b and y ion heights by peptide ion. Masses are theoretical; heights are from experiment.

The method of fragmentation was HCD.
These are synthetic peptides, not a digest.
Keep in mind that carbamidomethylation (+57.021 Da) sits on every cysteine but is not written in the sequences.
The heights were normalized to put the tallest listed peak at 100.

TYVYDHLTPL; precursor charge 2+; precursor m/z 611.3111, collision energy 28
132.102 7 y1
229.155 100 y2
265.118 37 b2
330.202 5 y3
364.187 6 b3
695.372 3 y6
779.336 8 b6
892.420 17 b7
957.504 29 y8
993.468 38 b8

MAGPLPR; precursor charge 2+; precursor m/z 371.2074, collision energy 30
175.119 5 y1
203.085 16 b2
241.658 16 y4++
260.106 5 b3
270.169 5 y5++
272.172 23 y2
385.256 11 y3
482.309 22 y4
539.330 100 y5
610.367 82 y6

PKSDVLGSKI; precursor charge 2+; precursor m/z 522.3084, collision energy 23
132.102 9 y1
226.155 41 b2
260.197 5 y2
404.250 15 y4
456.761 79 b9++
473.782 19 y9++
517.334 7 y5
527.282 9 b5
616.403 10 y6
640.366 20 b6
784.420 21 b8
818.462 100 y8
912.515 8 b9
946.557 17 y9

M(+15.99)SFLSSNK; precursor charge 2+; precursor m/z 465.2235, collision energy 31
147.113 38 y1
235.075 42 b2
261.156 15 y2
348.188 26 y3
348.190 26 y6++
382.143 35 b3
435.220 100 y4
548.304 70 y5
695.372 54 y6
782.404 32 y7